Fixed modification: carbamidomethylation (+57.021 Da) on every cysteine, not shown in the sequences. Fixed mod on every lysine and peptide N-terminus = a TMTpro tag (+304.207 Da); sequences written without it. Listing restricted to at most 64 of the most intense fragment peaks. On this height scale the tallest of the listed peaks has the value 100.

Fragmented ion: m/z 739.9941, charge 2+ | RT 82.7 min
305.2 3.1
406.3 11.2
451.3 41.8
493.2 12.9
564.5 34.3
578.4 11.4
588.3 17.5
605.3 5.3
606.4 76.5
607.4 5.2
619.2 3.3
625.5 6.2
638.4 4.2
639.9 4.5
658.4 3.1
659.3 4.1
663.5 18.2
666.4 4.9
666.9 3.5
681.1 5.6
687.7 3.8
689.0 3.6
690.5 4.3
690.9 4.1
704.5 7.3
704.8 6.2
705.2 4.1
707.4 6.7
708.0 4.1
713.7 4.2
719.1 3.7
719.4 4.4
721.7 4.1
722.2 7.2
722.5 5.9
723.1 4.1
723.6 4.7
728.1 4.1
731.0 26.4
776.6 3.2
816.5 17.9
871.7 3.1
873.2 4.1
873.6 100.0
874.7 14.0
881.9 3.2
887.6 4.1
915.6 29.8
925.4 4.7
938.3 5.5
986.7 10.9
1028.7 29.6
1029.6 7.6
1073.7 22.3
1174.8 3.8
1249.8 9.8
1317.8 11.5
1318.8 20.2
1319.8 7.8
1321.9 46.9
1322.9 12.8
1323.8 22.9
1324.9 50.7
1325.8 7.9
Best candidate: TSLPLVLK
Certainty: 0.99
Error: +0.5 ppm; Matched intensity: 59%; Cleavages seen: 7 of 7; Observed mass: 1477.974 Da; Order not fixed by the main ion series: none
Fragment ions: y5 = 873.6 | b3 = 606.4 | y1 = 451.3 | y2 = 564.5 | b6 = 915.6 | b7 = 1028.7 | precursor-H2O^2 = 731.0 | y7 = 1073.7 | y3 = 663.5 | b5 = 816.5 | b3-H2O = 588.3 | y5 iso1 = 874.7 | b2 = 493.2 | a3 = 578.4 | b1 = 406.3 | y6 = 986.7 | b7 iso1 = 1029.6 | b3 iso1 = 607.4 | a6 = 887.6 | y4 = 776.6

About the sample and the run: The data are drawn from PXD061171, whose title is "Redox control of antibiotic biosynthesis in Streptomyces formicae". The sample analysed here came from Streptomyces formicae. Sample details: material: whole-cell biomass; medium: SFM agar; time: 5 days growth. Enzyme: trypsin. Spectra were recorded on Orbitrap Eclipse using CID fragmentation. Low-resolution MS/MS; allow 0.5 m/z on fragment masses.